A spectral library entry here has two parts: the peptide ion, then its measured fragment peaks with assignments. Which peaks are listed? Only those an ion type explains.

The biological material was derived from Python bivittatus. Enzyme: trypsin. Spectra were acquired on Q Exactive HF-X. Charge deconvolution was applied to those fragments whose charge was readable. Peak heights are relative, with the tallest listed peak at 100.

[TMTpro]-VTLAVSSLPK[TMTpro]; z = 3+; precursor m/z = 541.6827
305.21  6 (cleaved tag)
376.29  1 (a1)
404.28  8 (b1)
451.32  24 (y1)
487.32  3 (b2-H2O)
505.33  11 (b2)
548.37  100 (y2)
590.42  2 (a3)
600.40  9 (b3-H2O)
618.41  38 (b3)
661.46  3 (y3)
689.45  86 (b4)
788.52  12 (b5)
857.54  8 (b6-H2O)
875.55  3 (b6)
944.57  11 (b7-H2O)
962.58  1 (b7)
Estimated confidence: 99%